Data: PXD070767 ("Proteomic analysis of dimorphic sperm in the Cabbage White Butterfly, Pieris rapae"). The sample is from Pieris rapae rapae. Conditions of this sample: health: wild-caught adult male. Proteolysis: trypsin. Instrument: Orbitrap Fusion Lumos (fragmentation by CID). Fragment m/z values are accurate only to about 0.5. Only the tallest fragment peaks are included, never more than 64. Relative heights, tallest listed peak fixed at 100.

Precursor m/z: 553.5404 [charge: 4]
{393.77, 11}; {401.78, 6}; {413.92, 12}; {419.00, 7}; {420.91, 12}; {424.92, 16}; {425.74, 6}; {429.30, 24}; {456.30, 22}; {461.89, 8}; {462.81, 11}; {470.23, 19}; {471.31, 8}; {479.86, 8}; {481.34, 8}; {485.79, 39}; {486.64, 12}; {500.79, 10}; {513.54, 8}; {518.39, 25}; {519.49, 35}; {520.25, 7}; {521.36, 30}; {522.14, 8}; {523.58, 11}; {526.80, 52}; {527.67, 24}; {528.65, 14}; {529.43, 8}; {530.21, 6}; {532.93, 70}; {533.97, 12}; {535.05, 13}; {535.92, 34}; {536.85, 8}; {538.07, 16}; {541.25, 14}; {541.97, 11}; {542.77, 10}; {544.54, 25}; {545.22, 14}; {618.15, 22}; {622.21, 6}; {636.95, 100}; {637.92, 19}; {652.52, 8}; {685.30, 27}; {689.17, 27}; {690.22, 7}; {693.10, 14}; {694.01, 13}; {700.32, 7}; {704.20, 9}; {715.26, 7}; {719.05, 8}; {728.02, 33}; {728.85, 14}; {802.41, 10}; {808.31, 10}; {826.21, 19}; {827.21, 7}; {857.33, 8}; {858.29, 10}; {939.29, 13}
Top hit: TGSHITGGDLYGIVHENTLVK [0.99]
Elemental formula: C97H155N27O32
Matched intensity: 20%
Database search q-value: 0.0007
Protein match: H(+)-transporting two-sector ATPase (PMACD_LOCUS5390, A0A821QX00)
Residues: 142-162
Neutral mass: 2210.132 Da
Order not shown by the fragments: T1-D9, L10-G12, I13-V14, H15-K21
Annotation:
mz,ion
413.92,b(9)^2
420.91,y(7)^2
470.23,b(10)^2 or y(8)^2
526.80,y(9)^2
636.95,y(11)^2 or b(13)^2
808.31,b(9)-18 or y(15)^2
939.29,b(10) or y(8)